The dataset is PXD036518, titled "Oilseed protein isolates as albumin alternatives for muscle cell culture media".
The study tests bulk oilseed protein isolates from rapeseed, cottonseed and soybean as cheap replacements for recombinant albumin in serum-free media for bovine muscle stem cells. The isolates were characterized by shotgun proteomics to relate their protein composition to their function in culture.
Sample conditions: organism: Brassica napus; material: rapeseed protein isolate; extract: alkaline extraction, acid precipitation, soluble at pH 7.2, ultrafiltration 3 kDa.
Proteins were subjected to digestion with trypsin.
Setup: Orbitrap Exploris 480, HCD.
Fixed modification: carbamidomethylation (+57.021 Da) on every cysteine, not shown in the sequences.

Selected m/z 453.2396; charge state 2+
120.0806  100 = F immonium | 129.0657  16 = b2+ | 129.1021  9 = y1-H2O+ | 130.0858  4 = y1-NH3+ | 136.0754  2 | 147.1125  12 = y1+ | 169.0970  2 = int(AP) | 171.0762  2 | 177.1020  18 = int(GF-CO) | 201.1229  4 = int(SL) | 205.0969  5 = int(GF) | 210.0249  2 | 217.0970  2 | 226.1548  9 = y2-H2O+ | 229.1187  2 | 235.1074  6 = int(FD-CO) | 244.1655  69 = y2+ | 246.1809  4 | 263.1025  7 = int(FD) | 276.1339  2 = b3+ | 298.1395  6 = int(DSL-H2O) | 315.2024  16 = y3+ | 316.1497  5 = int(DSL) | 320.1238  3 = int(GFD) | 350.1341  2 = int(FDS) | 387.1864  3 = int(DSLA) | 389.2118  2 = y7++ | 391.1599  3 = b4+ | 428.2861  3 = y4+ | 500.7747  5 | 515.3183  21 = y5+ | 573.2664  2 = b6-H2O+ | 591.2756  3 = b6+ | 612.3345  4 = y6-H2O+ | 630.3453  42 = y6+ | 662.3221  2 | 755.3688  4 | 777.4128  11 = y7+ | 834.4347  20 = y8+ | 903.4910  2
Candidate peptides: {"AGFDSLAPK": "99%"}
Molecular formula: C41H64N10O13
Error: -0.9 ppm
Matched intensity: 94%
Cleavages seen: 8 of 8
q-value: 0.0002
Observed mass: 904.465 Da
Order not fixed by the main ion series: none